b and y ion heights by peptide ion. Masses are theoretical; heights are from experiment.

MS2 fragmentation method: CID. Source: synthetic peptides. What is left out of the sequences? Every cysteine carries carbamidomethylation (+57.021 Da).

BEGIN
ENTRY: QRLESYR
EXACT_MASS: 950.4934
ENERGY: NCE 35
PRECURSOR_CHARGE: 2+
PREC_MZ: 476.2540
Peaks
(175.119, 11)[y_1] (264.150, 11)[b_4++] (285.167, 2)[b_2] (307.666, 3)[b_5++] (334.174, 4)[y_5++]
(338.182, 100)[y_2] (389.198, 5)[b_6++] (398.251, 22)[b_3] (412.225, 11)[y_6++] (425.214, 10)[y_3]
(527.294, 1)[b_4] (554.257, 3)[y_4] (614.326, 2)[b_5] (667.341, 4)[y_5] (777.389, 7)[b_6]
(823.442, 7)[y_6]
END

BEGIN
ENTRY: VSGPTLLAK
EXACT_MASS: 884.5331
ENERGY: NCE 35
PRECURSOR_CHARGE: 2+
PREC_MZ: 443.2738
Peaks
(147.113, 7)[y_1] (187.108, 30)[b_2] (218.150, 8)[y_2] (244.129, 5)[b_3] (273.186, 1)[y_5++]
(321.713, 4)[y_6++] (331.234, 6)[y_3] (341.182, 8)[b_4] (350.224, 16)[y_7++] (393.740, 8)[y_8++]
(545.366, 2)[y_5] (555.314, 3)[b_6] (642.419, 13)[y_6] (668.398, 7)[b_7] (699.440, 100)[y_7]
(739.435, 9)[b_8] (786.472, 35)[y_8]
END

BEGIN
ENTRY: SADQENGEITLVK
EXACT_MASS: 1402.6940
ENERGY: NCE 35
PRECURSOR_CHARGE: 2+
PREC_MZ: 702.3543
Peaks
(246.181, 15)[y_2] (274.103, 8)[b_3] (359.265, 17)[y_3] (402.162, 13)[b_4] (460.313, 74)[y_4]
(501.777, 1)[y_9++] (531.205, 29)[b_5] (565.806, 27)[y_10++] (573.397, 36)[y_5] (623.320, 92)[y_11++]
(645.247, 13)[b_6] (658.838, 4)[y_12++] (759.461, 59)[y_7] (831.312, 12)[b_8] (873.504, 100)[y_8]
(944.396, 31)[b_9] (1002.547, 78)[y_9] (1045.443, 15)[b_10] (1130.605, 13)[y_10] (1158.527, 22)[b_11]
(1245.632, 10)[y_11] (1257.596, 46)[b_12]
END

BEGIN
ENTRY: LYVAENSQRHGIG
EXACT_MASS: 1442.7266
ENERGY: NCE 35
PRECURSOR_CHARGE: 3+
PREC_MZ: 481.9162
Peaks
(189.123, 1)[y_2] (192.106, 1)[y_4++] (246.145, 1)[y_3] (270.156, 1)[y_5++] (277.155, 17)[b_2]
(334.185, 1)[y_6++] (376.223, 3)[b_3] (383.204, 2)[y_4] (434.723, 2)[y_8++] (447.260, 2)[b_4]
(499.244, 4)[y_9++] (531.272, 1)[b_9++] (534.763, 21)[y_10++] (539.305, 1)[y_5] (576.303, 1)[b_5]
(584.297, 100)[y_11++] (599.802, 1)[b_10++] (628.313, 1)[b_11++] (665.829, 19)[y_12++] (684.855, 1)[b_12++]
(690.346, 1)[b_6] (754.395, 1)[y_7] (777.378, 1)[b_7] (868.438, 1)[y_8] (997.481, 1)[y_9]
(1061.537, 1)[b_9]
END

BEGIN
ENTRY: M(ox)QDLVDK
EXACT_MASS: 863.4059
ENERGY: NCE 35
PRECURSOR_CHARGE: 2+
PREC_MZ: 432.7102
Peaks
(147.113, 18)[y_1] (262.140, 61)[y_2] (276.101, 31)[b_2] (359.193, 5)[y_6++] (361.208, 34)[y_3]
(391.128, 25)[b_3] (474.292, 54)[y_4] (504.212, 18)[b_4] (589.319, 100)[y_5] (603.281, 41)[b_5]
(717.378, 32)[y_6] (718.308, 31)[b_6]
END

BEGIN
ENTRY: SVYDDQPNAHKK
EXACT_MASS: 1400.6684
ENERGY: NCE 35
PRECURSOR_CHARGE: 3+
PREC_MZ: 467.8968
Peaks
(147.113, 1)[y_1] (187.108, 6)[b_2] (242.156, 1)[y_4++] (275.208, 1)[y_2] (299.177, 1)[y_5++]
(347.703, 1)[y_6++] (350.171, 1)[b_3] (411.733, 2)[y_7++] (412.267, 2)[y_3] (483.304, 1)[y_4]
(526.760, 3)[y_9++] (564.241, 1)[b_10++] (580.225, 1)[b_5] (597.347, 1)[y_5] (608.291, 100)[y_10++]
(628.289, 1)[b_11++] (657.826, 1)[y_11++] (694.399, 1)[y_6] (708.284, 1)[b_6] (805.336, 1)[b_7]
(822.458, 1)[y_7] (919.379, 1)[b_8] (937.485, 1)[y_8] (990.416, 1)[b_9] (1127.475, 1)[b_10]
END

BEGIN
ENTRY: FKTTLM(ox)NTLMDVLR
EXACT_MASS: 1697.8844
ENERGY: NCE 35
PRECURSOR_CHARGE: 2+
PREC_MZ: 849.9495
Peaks
(276.171, 33)[b_2] (288.203, 9)[y_2] (377.218, 12)[b_3] (387.271, 45)[y_3] (424.239, 14)[y_7++]
(426.718, 10)[b_7++] (477.242, 15)[b_8++] (478.266, 15)[b_4] (481.260, 5)[y_8++] (502.298, 50)[y_4]
(591.350, 41)[b_5] (599.304, 10)[b_10++] (611.320, 11)[y_10++] (633.339, 61)[y_5] (706.352, 15)[b_12++]
(712.368, 13)[y_12++] (738.385, 21)[b_6] (746.423, 42)[y_6] (776.415, 59)[y_13++] (852.428, 1)[b_7]
(953.476, 13)[b_8] (961.514, 68)[y_8] (1066.560, 14)[b_9] (1108.549, 90)[y_9] (1197.601, 18)[b_10]
(1221.633, 27)[y_10] (1312.628, 45)[b_11] (1322.681, 45)[y_11] (1411.696, 13)[b_12] (1423.728, 100)[y_12]
(1524.780, 24)[b_13] (1551.823, 2)[y_13]
END

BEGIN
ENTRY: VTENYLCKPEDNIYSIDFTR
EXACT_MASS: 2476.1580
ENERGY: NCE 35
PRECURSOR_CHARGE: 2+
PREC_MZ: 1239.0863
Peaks
(423.235, 7)[y_3] (444.209, 1)[b_4] (538.262, 4)[y_4] (607.272, 2)[b_5] (622.301, 1)[y_10++]
(651.346, 2)[y_5] (675.306, 2)[b_11++] (720.356, 3)[b_6] (732.327, 1)[b_12++] (735.349, 1)[y_12++]
(738.378, 7)[y_6] (799.396, 1)[y_13++] (870.401, 1)[b_14++] (879.412, 1)[y_14++] (880.387, 3)[b_7]
(901.441, 10)[y_7] (913.917, 1)[b_15++] (935.954, 2)[y_15++] (970.459, 1)[b_16++] (1008.482, 4)[b_8]
(1014.525, 3)[y_8] (1017.485, 3)[y_16++] (1027.972, 1)[b_17++] (1101.507, 1)[b_18++] (1105.535, 1)[b_9]
(1128.568, 37)[y_9] (1139.028, 3)[y_18++] (1152.031, 1)[b_19++] (1189.552, 2)[y_19++] (1243.595, 4)[y_10]
(1349.604, 16)[b_11] (1372.638, 3)[y_11] (1463.647, 1)[b_12] (1469.691, 100)[y_12] (1576.731, 3)[b_13]
(1597.786, 17)[y_13] (1739.795, 3)[b_14] (1757.816, 13)[y_14] (1826.827, 1)[b_15] (1870.900, 5)[y_15]
(1939.911, 2)[b_16]
END

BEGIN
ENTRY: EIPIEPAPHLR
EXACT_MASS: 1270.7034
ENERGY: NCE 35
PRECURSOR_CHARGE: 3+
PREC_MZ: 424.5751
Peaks
(144.605, 1)[y_2++] (175.119, 1)[y_1] (213.135, 1)[y_3++] (243.134, 18)[b_2] (261.661, 1)[y_4++]
(288.203, 1)[y_2] (297.180, 1)[y_5++] (340.187, 6)[b_3] (345.706, 33)[y_6++] (410.227, 14)[y_7++]
(466.769, 5)[y_8++] (492.761, 1)[b_9++] (515.296, 100)[y_9++] (522.315, 1)[y_4] (582.313, 1)[b_5]
(593.352, 1)[y_5] (679.366, 1)[b_6] (690.405, 1)[y_6] (750.403, 1)[b_7] (819.447, 1)[y_7]
END

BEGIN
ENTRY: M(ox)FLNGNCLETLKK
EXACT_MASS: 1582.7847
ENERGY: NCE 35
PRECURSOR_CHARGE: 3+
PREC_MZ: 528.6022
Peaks
(194.650, 1)[y_3++] (245.173, 5)[y_4++] (275.208, 2)[y_2] (295.111, 15)[b_2] (309.695, 2)[y_5++]
(366.237, 3)[y_6++] (388.292, 3)[y_3] (408.195, 19)[b_3] (446.252, 11)[y_7++] (489.340, 11)[y_4]
(503.273, 14)[y_8++] (522.238, 28)[b_4] (531.784, 2)[y_9++] (579.260, 7)[b_5] (588.806, 83)[y_10++]
(618.382, 14)[y_5] (645.348, 100)[y_11++] (693.302, 6)[b_6] (718.882, 14)[y_12++] (719.347, 17)[b_12++]
(731.466, 6)[y_6] (853.333, 4)[b_7] (891.497, 3)[y_7] (966.417, 1)[b_8] (1005.540, 1)[y_8]
(1062.561, 1)[y_9] (1095.460, 1)[b_9] (1309.592, 1)[b_11]
END

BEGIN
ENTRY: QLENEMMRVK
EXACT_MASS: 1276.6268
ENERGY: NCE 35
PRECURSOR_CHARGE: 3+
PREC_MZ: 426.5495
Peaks
(147.113, 4)[y_1] (201.645, 2)[y_3++] (242.150, 4)[b_2] (246.181, 2)[y_2] (267.165, 7)[y_4++]
(332.685, 35)[y_5++] (371.193, 1)[b_3] (397.207, 24)[y_6++] (402.282, 3)[y_3] (454.228, 93)[y_7++]
(485.235, 3)[b_4] (516.734, 3)[b_8++] (518.749, 100)[y_8++] (533.323, 7)[y_4] (566.268, 14)[b_9++]
(575.291, 11)[y_9++] (614.278, 3)[b_5] (664.363, 1)[y_5]
END